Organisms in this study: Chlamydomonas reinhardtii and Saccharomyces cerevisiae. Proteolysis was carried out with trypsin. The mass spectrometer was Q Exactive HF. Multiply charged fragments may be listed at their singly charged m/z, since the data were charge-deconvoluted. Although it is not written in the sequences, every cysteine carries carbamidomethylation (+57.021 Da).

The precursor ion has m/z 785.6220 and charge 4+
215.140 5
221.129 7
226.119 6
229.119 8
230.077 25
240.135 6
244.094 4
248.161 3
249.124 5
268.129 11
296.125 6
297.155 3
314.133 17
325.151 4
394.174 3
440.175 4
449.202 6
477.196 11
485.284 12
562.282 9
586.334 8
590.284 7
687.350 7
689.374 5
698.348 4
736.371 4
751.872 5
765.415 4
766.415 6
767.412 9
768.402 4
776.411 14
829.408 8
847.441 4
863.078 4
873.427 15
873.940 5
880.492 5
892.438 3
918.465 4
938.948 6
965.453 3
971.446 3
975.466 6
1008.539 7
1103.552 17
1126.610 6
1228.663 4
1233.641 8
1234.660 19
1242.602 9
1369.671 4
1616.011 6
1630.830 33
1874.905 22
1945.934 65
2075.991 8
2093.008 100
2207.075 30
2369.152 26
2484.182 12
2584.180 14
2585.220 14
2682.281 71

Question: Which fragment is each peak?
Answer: y11 2+ = 687.350, y12 2+ +E = 751.872, y13 +K = 1630.830, y14 2+ +D = 873.427, y15 +E = 1874.905, y16 +A = 1945.934, y17 +F = 2093.008, y17 3+ = 698.348, y18 2+ +L = 1103.552, y19 +Y = 2369.152, y20 +D = 2484.182, y20 2+ = 1242.602, y21 +T = 2585.220, y22 +P = 2682.281, b2 +EV = 229.119, y17-NH3 = 2075.991, b3-H2O = 268.129, b4-H2O = 325.151, b5-H2O = 440.175, internal GGD = 230.077, internal EN = 244.094, internal DPT-H2O = 296.125, internal DPT = 314.133, internal PTDY = 477.196, internal PTDYL = 590.284

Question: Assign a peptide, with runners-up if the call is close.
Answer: EVGGDPTDYLFAEDKENALMEQNRLER
Chance of being right: 0.99
Other candidates: none